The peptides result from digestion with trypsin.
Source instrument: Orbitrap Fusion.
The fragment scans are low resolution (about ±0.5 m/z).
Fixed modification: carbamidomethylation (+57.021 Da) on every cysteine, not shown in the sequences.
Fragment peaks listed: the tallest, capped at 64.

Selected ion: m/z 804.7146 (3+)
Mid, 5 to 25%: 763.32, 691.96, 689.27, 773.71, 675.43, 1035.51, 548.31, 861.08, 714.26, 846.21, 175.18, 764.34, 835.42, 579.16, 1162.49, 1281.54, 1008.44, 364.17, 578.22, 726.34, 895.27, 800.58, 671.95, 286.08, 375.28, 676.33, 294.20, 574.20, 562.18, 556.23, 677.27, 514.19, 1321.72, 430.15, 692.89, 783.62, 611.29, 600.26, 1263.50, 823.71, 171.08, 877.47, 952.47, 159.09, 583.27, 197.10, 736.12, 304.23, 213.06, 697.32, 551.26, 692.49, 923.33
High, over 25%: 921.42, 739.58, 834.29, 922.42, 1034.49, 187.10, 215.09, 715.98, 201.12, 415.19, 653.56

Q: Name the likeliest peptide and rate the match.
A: DVAEYVQTADGTQISASQMLER - 0.99

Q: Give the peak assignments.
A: 175.18 (y1); 187.10 (a2); 197.10 (b2-18); 215.09 (b2); 286.08 (b3); 304.23 (y2); 415.19 (b4); 548.31 (y4); 578.22 (b5); 676.33 (y5); 763.32 (y6); 834.29 (y7); 835.42 (y7 isotope); 921.42 (y8); 922.42 (y8 isotope); 1034.49 (y9); 1035.51 (y9 isotope); 1162.49 (y10); 1263.50 (y11)

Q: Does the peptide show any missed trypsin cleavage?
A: Missed cleavages: none.

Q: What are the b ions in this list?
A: b2, b3, b4 and b5.

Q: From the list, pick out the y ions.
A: y1, y2, y4, y5, y6, y7, y8, y9, y10 and y11.